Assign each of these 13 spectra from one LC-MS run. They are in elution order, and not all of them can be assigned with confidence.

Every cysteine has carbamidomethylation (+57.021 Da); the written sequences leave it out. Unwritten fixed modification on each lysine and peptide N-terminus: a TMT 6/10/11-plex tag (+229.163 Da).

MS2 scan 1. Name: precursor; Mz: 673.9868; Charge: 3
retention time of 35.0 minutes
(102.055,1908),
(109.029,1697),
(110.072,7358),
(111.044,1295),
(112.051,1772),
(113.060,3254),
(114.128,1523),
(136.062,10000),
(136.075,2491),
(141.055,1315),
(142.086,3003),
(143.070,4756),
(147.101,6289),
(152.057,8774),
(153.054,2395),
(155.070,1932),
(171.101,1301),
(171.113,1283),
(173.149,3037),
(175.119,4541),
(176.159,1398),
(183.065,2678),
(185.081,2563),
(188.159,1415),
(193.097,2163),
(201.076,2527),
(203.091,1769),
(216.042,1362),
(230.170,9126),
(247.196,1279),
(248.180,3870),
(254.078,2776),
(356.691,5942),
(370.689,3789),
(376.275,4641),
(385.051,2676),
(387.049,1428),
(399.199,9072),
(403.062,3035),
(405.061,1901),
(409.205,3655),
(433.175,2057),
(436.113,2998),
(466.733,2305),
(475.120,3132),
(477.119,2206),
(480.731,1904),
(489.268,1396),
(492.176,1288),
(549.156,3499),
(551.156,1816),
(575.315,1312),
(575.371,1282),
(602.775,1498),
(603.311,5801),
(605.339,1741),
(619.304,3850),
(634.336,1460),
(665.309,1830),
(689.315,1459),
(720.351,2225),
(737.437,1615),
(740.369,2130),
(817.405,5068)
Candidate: MQNHGYENPTY(+79.97)K 0.99
Modified residues: phosphorylation on Y11
Error: +2.9 ppm
Backbone bonds with an ion: 9 of 11
From protein: Amyloid beta precursor like protein 2 (APLP2, Q06481)
Residues: 745-756
Matched peaks: 376.28: y1; 619.30: y2; 720.35: y3; 817.41: y4; 409.21: y4(2+); 489.27: b2; 603.31: b3; 740.37: b4; 370.69: b4(2+); 399.20: b5(2+); 480.73: b6(2+); 575.32: a3; 102.06: imm(E); 110.07: imm(H); 136.08: imm(Y); 216.04: imm(Y(ph)); 230.17: intact tag

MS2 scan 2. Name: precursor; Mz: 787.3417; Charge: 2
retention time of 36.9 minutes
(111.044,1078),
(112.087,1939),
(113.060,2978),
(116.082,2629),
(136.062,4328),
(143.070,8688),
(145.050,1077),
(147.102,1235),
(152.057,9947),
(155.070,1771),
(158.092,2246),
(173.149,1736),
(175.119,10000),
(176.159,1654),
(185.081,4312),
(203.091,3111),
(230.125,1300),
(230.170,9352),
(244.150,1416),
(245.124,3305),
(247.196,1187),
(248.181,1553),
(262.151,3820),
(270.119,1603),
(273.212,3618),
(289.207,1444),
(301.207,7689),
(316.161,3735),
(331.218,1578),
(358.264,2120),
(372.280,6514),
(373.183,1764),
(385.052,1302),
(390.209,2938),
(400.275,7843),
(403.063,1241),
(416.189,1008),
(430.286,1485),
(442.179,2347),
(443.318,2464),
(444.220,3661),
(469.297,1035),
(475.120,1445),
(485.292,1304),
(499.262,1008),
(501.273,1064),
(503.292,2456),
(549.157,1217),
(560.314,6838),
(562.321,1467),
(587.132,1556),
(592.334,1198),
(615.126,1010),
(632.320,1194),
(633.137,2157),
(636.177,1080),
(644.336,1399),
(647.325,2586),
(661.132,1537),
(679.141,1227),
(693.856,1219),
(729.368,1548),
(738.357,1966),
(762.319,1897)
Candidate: AVCS(+79.97)TY(+79.97)LQSR 0.55 or AVCST(+79.97)Y(+79.97)LQSR 0.40 or AVCS(+79.97)T(+79.97)YLQSR 0.05
Matched peaks for the first candidate: 175.12: y1; 262.15: y2; 390.21: y3; 503.29: y4; 301.21: b1; 400.28: b2; 158.09: y1-NH3; 245.12: y2-NH3; 373.18: y3-NH3; 273.21: a1; 372.28: a2; 112.09: imm(R-NH3); 230.17: intact tag

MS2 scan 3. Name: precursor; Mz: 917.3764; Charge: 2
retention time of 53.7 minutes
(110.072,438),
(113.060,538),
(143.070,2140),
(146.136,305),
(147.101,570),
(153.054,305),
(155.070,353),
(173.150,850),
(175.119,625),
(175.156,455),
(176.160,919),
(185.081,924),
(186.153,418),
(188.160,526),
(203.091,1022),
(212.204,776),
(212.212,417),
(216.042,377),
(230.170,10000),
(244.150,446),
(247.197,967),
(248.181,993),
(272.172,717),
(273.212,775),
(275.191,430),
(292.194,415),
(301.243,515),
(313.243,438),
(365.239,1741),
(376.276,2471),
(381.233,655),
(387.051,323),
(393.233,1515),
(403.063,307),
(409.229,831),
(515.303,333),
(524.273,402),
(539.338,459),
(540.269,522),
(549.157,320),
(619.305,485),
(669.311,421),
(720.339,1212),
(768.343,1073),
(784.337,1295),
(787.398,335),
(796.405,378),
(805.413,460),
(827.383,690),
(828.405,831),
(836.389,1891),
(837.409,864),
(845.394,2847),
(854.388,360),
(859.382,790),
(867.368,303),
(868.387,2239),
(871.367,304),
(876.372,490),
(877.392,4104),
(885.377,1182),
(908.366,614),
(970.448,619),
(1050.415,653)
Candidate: YM(+15.99)EDSTY(+79.97)Y(+79.97)K 0.85 or YM(+15.99)EDST(+79.97)Y(+79.97)YK 0.10
Modified residues: oxidation on M2, phosphorylation on Y7 and phosphorylation on Y8
Error: -0.2 ppm
Backbone bonds with an ion: 7 of 8
From protein: Focal adhesion kinase 1 (PTK2, Q05397)
Residues: 570-578
Matched peaks for the first candidate: 376.28: y1; 619.31: y2; 1050.42: y5; 393.23: b1; 540.27: b2; 669.31: b3; 784.34: b4; 871.37: b5; 720.34: b4-CH4SO; 365.24: a1; 868.39: precursor-H3PO4(2+); 885.38: precursor-CH4SO(2+); 908.37: precursor-H2O(2+); 216.04: imm(Y(ph)); 230.17: intact tag

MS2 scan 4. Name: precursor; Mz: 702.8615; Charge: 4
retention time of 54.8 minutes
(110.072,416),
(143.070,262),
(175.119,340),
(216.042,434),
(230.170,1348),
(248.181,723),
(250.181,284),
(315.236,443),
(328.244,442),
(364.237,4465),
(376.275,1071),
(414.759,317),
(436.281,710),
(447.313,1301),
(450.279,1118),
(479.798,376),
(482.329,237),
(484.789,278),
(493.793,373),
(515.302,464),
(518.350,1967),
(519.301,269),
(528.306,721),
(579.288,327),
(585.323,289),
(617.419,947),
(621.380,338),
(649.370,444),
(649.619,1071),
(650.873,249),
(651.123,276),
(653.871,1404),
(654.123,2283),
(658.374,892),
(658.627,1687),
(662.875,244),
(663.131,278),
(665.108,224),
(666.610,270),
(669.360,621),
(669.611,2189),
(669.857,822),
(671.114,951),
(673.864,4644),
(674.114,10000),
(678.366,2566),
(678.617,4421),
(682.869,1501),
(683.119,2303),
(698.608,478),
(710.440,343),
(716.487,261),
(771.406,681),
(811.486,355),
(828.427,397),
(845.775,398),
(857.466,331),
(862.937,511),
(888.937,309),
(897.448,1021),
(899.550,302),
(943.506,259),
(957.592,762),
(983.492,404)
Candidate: LRLDTASS(+79.97)NGY(+79.97)QRPGSVVAAK 0.60 or LRLDTAS(+79.97)SNGY(+79.97)QRPGSVVAAK 0.35
From protein: Rho GTPase-activating protein 42 (ARHGAP42, A6NI28)
Residues: 782-802
Matched peaks for the first candidate: 376.28: y1; 447.31: y2; 518.35: y3; 617.42: y4; 716.49: y5; 957.59: y8; 621.38: y10(2+); 771.41: y12(2+); 828.43: y13(2+); 250.18: b2(2+); 364.24: b4(2+); 414.76: b5(2+); 899.55: b6; 450.28: b6(2+); 493.79: b7(2+); 862.94: y14-H3PO4(2+); 482.33: b2-NH3; 710.44: b4-NH3; 811.49: b5-NH3; 484.79: b7-H2O(2+); 528.31: b8-H3PO4(2+); 585.32: b9-H3PO4(2+); 678.37: precursor-H3PO4(4+); 698.61: precursor-NH3(4+); 216.04: imm(Y(ph)); 230.17: intact tag; 678.62: precursor-H3PO4(4+) M+1

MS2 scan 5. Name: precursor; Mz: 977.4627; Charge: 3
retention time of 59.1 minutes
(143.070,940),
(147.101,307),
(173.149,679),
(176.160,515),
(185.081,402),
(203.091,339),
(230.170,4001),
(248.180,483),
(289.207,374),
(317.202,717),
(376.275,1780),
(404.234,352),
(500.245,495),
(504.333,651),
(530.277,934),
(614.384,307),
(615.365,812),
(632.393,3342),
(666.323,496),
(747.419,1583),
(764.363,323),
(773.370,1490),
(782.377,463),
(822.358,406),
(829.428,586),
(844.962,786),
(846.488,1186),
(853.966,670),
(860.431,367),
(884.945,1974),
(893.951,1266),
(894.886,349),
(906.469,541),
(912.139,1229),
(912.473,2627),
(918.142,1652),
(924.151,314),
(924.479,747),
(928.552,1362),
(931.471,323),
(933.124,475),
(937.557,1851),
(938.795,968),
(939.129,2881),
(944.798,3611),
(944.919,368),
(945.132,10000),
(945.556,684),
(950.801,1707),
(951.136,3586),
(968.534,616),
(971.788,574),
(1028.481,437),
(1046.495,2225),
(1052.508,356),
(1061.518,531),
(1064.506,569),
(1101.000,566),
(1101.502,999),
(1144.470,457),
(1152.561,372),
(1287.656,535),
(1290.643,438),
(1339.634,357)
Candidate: SSGS(+79.97)GSSVADERVDY(+79.97)VVVDQQK 0.40 or SSGSGS(+79.97)SVADERVDY(+79.97)VVVDQQK 0.40 or SSGSGSS(+79.97)VADERVDY(+79.97)VVVDQQK 0.15
From protein: GRB2-associated-binding protein 1 (GAB1, Q13480)
Residues: 645-666
Matched peaks for the first candidate: 376.28: y1; 504.33: y2; 632.39: y3; 747.42: y4; 846.49: y5; 945.56: y6; 1287.66: y8; 829.43: y11(2+); 893.95: y12(2+); 317.20: b1; 404.23: b2; 1144.47: b10; 822.36: b14(2+); 614.38: y3-H2O; 615.37: y3-NH3; 884.95: y12-H2O(2+); 530.28: b4-H3PO4; 860.43: b8-H3PO4; 931.47: b9-H3PO4; 1046.50: b10-H3PO4; 666.32: b12-H3PO4(2+); 773.37: b14-H3PO4(2+); 894.89: b15-H3PO4(2+); 1101.00: b19-H3PO4(2+); 289.21: a1; 944.80: precursor-H3PO4(3+); 971.79: precursor-NH3(3+); 500.25: int(DERV); 230.17: intact tag; 945.13: precursor-H3PO4(3+) M+1; 1101.50: b19-H3PO4(2+) M+1

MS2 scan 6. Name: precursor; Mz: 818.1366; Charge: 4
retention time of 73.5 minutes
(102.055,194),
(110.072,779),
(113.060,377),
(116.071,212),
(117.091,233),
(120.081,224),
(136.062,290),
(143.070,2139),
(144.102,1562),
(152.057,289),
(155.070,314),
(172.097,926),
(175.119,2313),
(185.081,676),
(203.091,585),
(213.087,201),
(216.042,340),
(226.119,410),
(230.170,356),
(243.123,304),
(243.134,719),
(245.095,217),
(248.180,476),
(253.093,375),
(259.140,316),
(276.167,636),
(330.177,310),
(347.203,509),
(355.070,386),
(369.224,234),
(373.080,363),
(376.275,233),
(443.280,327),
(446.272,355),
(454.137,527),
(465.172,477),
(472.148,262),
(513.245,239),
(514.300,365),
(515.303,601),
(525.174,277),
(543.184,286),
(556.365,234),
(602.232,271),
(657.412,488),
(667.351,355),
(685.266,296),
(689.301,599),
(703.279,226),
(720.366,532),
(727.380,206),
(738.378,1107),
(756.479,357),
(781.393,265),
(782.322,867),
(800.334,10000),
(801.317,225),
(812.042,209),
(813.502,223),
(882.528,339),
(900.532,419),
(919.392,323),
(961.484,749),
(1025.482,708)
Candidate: NVLTVGSVSSEELDENY(+79.97)VPM(+15.99)NPNSPPR 0.85
Modified residues: phosphorylation on Y17 and oxidation on M20
Error: +0.3 ppm
Backbone bonds with an ion: 11 of 26
From protein: GRB2-associated-binding protein 1 (GAB1, Q13480)
Residues: 431-457
Matched peaks: 175.12: y1; 369.22: y3; 667.35: y6; 781.39: y7; 1025.48: y9; 513.25: y9(2+); 443.28: b2; 556.37: b3; 657.41: b4; 756.48: b5; 813.50: b6; 900.53: b7; 961.48: y9-CH4SO; 882.53: b7-H2O; 102.06: imm(E); 216.04: imm(Y(ph)); 230.17: intact tag

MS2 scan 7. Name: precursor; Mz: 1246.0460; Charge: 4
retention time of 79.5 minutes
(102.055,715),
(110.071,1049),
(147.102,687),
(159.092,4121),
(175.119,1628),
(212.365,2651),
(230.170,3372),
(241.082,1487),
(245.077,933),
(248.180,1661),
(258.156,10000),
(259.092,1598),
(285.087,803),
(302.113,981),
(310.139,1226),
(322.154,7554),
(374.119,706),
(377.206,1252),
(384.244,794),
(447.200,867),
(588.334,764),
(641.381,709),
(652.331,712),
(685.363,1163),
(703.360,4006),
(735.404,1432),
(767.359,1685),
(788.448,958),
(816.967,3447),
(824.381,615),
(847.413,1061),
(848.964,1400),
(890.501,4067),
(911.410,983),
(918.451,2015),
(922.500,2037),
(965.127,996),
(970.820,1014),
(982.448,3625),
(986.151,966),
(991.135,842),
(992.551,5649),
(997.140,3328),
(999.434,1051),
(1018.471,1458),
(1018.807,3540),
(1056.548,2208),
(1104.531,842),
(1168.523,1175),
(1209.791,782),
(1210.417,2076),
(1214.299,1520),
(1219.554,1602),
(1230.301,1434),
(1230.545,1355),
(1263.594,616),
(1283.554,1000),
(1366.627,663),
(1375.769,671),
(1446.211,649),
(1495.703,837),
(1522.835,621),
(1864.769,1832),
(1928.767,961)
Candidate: M(+15.99)AGFDGSAWDEEEEEPPDHQYY(+79.97)NDFPGKEPPLGGVVDM(+15.99)R 0.45 or M(+15.99)AGFDGSAWDEEEEEPPDHQY(+79.97)YNDFPGKEPPLGGVVDM(+15.99)R 0.45
From protein: SHC-transforming protein 1 (SHC1, P29353)
Residues: 329-367
Matched peaks for the first candidate: 175.12: y1; 322.15: y2; 1056.55: y10; 848.96: y14(2+); 922.50: y15(2+); 1018.47: y24(3+); 377.21: b1; 652.33: b4; 767.36: b5; 824.38: b6; 911.41: b7; 982.45: b8; 1168.52: b9; 1283.55: b10; 1928.77: b15; 258.16: y2-CH4SO; 685.36: y7-CH4SO; 992.55: y10-CH4SO; 816.97: y14-CH4SO(2+); 890.50: y15-CH4SO(2+); 384.24: b2-CH4SO; 588.33: b4-CH4SO; 703.36: b5-CH4SO; 847.41: b7-CH4SO; 918.45: b8-CH4SO; 1104.53: b9-CH4SO; 1219.55: b10-CH4SO; 1864.77: b15-CH4SO; 310.14: int(PPD); 374.12: int(DEE); 447.20: int(PPDH); 641.38: int(PGKE); 102.06: imm(E); 110.07: imm(H); 159.09: imm(W); 230.17: intact tag; 1018.81: y24(3+) M+1

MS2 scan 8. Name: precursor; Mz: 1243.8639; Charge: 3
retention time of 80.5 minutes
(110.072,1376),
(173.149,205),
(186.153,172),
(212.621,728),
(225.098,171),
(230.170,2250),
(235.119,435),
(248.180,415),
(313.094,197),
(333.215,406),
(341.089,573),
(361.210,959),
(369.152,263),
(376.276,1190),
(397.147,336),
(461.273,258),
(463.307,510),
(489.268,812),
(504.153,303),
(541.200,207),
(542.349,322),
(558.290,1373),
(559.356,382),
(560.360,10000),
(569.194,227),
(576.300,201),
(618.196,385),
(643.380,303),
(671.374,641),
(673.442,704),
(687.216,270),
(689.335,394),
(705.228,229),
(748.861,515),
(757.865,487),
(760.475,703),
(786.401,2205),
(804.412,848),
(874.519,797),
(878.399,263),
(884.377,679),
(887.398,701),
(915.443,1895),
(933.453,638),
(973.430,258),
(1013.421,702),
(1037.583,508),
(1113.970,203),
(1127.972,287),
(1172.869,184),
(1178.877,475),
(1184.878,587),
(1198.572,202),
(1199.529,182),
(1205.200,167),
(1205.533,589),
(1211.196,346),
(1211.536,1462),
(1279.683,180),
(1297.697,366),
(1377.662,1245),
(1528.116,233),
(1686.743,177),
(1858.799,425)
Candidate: MQS(+79.97)LDEPWTEEEGDGSDHPY(+79.97)YNSIPSK 0.95
Modified residues: phosphorylation on S3 and phosphorylation on Y20
Error: +0.7 ppm
Backbone bonds with an ion: 15 of 26
From protein: SHC-transforming protein 3 (SHC3, Q92529)
Residues: 322-348
Matched peaks: 376.28: y1; 463.31: y2; 560.36: y3; 673.44: y4; 760.48: y5; 874.52: y6; 1037.58: y7; 1377.66: y9; 689.34: y9(2+); 757.87: y10(2+); 887.40: y13(2+); 973.43: y15(2+); 361.21: b1; 489.27: b2; 884.38: b5; 1013.42: b6; 542.35: y3-H2O; 748.86: y10-H2O(2+); 878.40: y13-H2O(2+); 558.29: b3-H3PO4; 671.37: b4-H3PO4; 786.40: b5-H3PO4; 915.44: b6-H3PO4; 1198.57: b8-H3PO4; 1686.74: b12-H3PO4; 1858.80: b14-H3PO4; 1127.97: b18-H3PO4(2+); 333.22: a1; 461.27: a2; 1211.20: precursor-H3PO4(3+); 235.12: int(HP); 313.09: int(PY(+79.97)-CO); 341.09: int(PY(+79.97)); 397.15: int(GSDH); 504.15: int(PY(+79.97)Y); 618.20: int(PY(+79.97)YN); 705.23: int(PY(+79.97)YNS); 110.07: imm(H); 230.17: intact tag

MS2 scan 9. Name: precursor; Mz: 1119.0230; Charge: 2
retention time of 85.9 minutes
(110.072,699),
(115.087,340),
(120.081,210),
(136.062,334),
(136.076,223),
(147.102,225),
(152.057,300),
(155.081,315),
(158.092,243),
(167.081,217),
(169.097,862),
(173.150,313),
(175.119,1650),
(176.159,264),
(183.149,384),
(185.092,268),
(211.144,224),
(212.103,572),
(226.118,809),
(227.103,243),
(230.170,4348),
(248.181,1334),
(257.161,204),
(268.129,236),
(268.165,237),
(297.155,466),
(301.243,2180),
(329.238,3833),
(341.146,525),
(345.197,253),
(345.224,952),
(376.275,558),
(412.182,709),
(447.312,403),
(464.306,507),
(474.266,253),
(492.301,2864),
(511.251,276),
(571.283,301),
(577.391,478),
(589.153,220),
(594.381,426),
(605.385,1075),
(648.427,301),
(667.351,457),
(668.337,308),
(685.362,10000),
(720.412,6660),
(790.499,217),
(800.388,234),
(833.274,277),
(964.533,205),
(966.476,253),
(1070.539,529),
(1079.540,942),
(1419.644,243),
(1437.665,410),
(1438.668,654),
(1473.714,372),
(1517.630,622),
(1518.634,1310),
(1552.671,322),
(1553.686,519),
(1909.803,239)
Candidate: VYIDPFTY(+79.97)EDPNEAVR 0.90 or VYIDPFT(+79.97)YEDPNEAVR 0.10
Modified residues: phosphorylation on Y8
Error: +1.0 ppm
Backbone bonds with an ion: 10 of 15
Matched peaks for the first candidate: 175.12: y1; 345.22: y3; 474.27: y4; 685.36: y6; 800.39: y7; 1517.63: y12; 329.24: b1; 492.30: b2; 605.39: b3; 720.41: b4; 964.53: b6; 1437.67: b9; 1552.67: b10; 158.09: y1-NH3; 257.16: y2-NH3; 571.28: y5-NH3; 667.35: y6-H2O; 668.34: y6-NH3; 1419.64: b9-H2O; 301.24: a1; 464.31: a2; 577.39: a3; 212.10: int(PN); 341.15: int(PNE); 412.18: int(PNEA); 511.25: int(PNEAV); 589.15: int(TY(+79.97)ED); 833.27: int(PFTY(+79.97)ED); 120.08: imm(F); 136.08: imm(Y); 230.17: intact tag; 1438.67: b9 M+1; 1553.69: b10 M+1

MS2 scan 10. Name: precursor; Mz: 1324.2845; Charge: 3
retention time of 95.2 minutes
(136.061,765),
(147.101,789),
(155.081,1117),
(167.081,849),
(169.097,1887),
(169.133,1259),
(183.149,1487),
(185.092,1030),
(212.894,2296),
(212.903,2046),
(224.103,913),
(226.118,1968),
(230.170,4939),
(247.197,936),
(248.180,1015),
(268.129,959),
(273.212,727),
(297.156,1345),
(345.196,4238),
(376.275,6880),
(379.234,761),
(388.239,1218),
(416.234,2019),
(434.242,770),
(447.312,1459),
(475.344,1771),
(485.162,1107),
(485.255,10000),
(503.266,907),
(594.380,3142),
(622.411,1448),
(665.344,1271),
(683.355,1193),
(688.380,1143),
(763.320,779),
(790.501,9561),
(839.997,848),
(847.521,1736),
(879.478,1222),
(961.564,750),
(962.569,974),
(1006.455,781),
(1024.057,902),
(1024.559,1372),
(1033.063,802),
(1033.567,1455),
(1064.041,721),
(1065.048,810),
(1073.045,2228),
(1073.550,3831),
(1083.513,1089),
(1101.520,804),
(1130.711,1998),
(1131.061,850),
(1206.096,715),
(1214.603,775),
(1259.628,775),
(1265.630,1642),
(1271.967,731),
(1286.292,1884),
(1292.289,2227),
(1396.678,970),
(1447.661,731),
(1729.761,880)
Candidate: DAS(+79.97)PTPSTDAEYPANGSGADRIY(+79.97)DLNIPAFVK 0.35 or DASPT(+79.97)PSTDAEYPANGSGADRIY(+79.97)DLNIPAFVK 0.20 or DAS(+79.97)PTPSTDAEY(+79.97)PANGSGADRIYDLNIPAFVK 0.10 or DASPTPSTDAEY(+79.97)PANGSGADRIY(+79.97)DLNIPAFVK 0.10
Matched peaks for the first candidate: 376.28: y1; 475.34: y2; 622.41: y3; 790.50: y5; 1130.71: y8; 879.48: y12(2+); 1073.05: y17(2+); 345.20: b1; 416.23: b2; 1064.04: y17-H2O(2+); 485.26: b3-H3PO4; 683.36: b5-H3PO4; 763.32: b5-H2O; 1083.51: b9-H3PO4; 388.24: a2; 167.08: int(PS-H2O); 169.10: int(PA); 185.09: int(PS); 230.17: intact tag; 1073.55: y17(2+) M+1

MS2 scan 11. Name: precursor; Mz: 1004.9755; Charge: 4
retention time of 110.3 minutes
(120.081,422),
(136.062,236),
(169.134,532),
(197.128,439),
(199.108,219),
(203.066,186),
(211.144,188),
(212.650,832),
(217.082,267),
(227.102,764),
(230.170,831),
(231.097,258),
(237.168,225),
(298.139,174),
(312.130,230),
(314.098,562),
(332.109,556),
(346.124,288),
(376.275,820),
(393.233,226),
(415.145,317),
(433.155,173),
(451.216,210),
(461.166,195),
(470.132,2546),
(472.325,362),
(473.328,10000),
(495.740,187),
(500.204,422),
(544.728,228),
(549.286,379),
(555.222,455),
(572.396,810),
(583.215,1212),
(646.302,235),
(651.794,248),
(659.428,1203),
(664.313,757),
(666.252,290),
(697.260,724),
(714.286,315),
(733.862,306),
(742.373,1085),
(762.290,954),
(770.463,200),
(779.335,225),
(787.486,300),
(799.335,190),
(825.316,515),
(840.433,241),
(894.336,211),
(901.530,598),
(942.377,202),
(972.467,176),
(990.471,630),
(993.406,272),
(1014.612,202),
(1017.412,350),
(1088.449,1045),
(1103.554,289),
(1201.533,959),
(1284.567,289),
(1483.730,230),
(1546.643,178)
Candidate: YSS(+79.97)DPTGALTEDSIDDTFLPVPEY(+79.97)INQSVPK 0.50 or YS(+79.97)SDPTGALTEDSIDDTFLPVPEY(+79.97)INQSVPK 0.50
From protein: Epidermal growth factor receptor (EGFR, P00533)
Residues: 1069-1099
Matched peaks for the first candidate: 376.28: y1; 473.33: y2; 237.17: y2(2+); 572.40: y3; 659.43: y4; 787.49: y5; 901.53: y6; 1014.61: y7; 1483.73: y10; 742.37: y10(2+); 840.43: y12(2+); 393.23: b1; 762.29: b4; 1017.41: b7; 1088.45: b8; 1201.53: b9; 1546.64: b12; 770.46: y5-NH3; 733.86: y10-NH3(2+); 549.29: b3-H3PO4; 664.31: b4-H3PO4; 942.38: b6-H2O; 990.47: b8-H3PO4; 1103.55: b9-H3PO4; 1284.57: b10-H2O; 169.13: int(PV-CO); 197.13: int(PV); 199.11: int(PT); 203.07: int(DS); 211.14: int(LP); 217.08: int(DT); 227.10: int(PE); 231.10: int(TE); 314.10: int(EDS-H2O); 332.11: int(EDS); 346.12: int(TED); 433.16: int(TEDS); 470.13: int(PEY(+79.97)); 583.22: int(PEY(+79.97)I); 666.25: int(PVPEY(+79.97)); 697.26: int(PEY(+79.97)IN); 779.34: int(PVPEY(+79.97)I); 825.32: int(PEY(+79.97)INQ); 120.08: imm(F); 230.17: intact tag

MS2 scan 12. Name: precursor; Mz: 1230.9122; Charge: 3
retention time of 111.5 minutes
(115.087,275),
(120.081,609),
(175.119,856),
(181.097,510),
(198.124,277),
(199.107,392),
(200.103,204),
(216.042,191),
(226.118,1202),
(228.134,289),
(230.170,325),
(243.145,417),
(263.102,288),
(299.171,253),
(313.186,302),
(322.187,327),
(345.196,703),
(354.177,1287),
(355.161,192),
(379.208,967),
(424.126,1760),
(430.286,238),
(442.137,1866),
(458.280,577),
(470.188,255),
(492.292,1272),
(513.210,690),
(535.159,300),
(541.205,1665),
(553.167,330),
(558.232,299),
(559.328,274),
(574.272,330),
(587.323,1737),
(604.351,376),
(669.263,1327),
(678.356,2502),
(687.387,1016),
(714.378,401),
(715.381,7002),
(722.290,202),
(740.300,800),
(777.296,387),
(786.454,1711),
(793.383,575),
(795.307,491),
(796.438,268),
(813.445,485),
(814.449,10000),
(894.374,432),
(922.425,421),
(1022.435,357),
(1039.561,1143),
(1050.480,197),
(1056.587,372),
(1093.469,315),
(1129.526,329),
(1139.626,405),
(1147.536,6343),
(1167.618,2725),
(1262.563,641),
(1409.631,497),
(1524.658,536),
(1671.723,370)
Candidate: DIEQVPQQPTY(+79.97)VQALFDFDPQEDGELGFR 0.90 or DIEQVPQQPT(+79.97)YVQALFDFDPQEDGELGFR 0.05
Modified residues: phosphorylation on Y11
Error: +0.5 ppm
Backbone bonds with an ion: 20 of 28
From protein: Growth factor receptor-bound protein 2 (GRB2, P62993)
Residues: 150-178
Matched peaks for the first candidate: 175.12: y1; 322.19: y2; 379.21: y3; 492.29: y4; 678.36: y6; 793.38: y7; 922.43: y8; 1050.48: y9; 1147.54: y10; 574.27: y10(2+); 1262.56: y11; 1409.63: y12; 1524.66: y13; 1671.72: y14; 345.20: b1; 458.28: b2; 587.32: b3; 715.38: b4; 814.45: b5; 1039.56: b7; 1167.62: b8; 1129.53: y10-H2O; 796.44: b5-H2O; 430.29: a2; 559.33: a3; 687.39: a4; 786.45: a5; 1139.63: a8; 181.10: int(PT-H2O); 198.12: int(PQ-CO); 199.11: int(PT); 200.10: int(QA); 226.12: int(PQ); 228.13: int(QV); 263.10: int(FD); 299.17: int(VQA); 313.19: int(QAL); 354.18: int(PQQ); 355.16: int(PQE); 424.13: int(PTY(+79.97)-H2O); 442.14: int(PTY(+79.97)); 470.19: int(DPQE); 541.21: int(PTY(+79.97)V); 669.26: int(PTY(+79.97)VQ); 740.30: int(PTY(+79.97)VQA); 795.31: int(PQQPTY(+79.97)); 120.08: imm(F); 216.04: imm(Y(ph)); 230.17: intact tag

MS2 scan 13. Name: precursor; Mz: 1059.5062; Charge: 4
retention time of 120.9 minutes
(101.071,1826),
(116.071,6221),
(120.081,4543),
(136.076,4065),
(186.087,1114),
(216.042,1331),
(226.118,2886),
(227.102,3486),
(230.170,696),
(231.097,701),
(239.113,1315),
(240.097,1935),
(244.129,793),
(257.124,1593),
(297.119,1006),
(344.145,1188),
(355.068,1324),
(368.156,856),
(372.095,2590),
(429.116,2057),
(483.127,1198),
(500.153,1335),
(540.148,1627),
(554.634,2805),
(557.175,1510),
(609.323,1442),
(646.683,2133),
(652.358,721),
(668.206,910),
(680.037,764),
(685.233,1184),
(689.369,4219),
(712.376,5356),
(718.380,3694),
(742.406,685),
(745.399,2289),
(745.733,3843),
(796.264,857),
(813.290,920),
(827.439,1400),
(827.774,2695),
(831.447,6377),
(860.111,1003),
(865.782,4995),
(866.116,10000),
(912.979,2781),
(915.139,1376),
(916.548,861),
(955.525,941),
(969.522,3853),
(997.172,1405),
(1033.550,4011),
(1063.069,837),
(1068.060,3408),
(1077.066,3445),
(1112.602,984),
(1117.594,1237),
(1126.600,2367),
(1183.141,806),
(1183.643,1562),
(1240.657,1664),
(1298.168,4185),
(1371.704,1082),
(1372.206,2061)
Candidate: EKAEERPTFDYLQSVLDDFYTATEGQY(+79.97)QQQP 0.45 or EKAEERPTFDYLQSVLDDFY(+79.97)TATEGQYQQQP 0.40
From protein: Tyrosine-protein kinase Lyn (LYN, P07948)
Residues: 482-512
Matched peaks for the first candidate: 116.07: y1; 244.13: y2; 916.55: b4; 831.45: b10(2+); 554.63: b10(3+); 912.98: b11(2+); 969.52: b12(2+); 646.68: b12(3+); 1033.55: b13(2+); 689.37: b13(3+); 1077.07: b14(2+); 718.38: b14(3+); 1126.60: b15(2+); 1183.14: b16(2+); 1240.66: b17(2+); 827.44: b17(3+); 1298.17: b18(2+); 865.78: b18(3+); 1371.70: b19(2+); 226.12: y2-H2O; 227.10: y2-NH3; 1068.06: b14-H2O(2+); 1117.59: b15-H2O(2+); 186.09: int(GQ); 231.10: int(TE); 257.12: int(QQ); 344.15: int(LDD); 372.10: int(QY(+79.97)); 429.12: int(GQY(+79.97)); 500.15: int(QY(+79.97)Q); 557.18: int(GQY(+79.97)Q); 101.07: imm(Q); 120.08: imm(F); 136.08: imm(Y); 216.04: imm(Y(ph)); 230.17: intact tag; 827.77: b17(3+) M+1; 866.12: b18(3+) M+1; 1183.64: b16(2+) M+1; 1372.21: b19(2+) M+1

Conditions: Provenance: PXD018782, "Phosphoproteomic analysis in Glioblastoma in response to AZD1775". The sample analysed here came from Homo sapiens. Protein cleavage by trypsin. The experiment used HCD for fragmentation.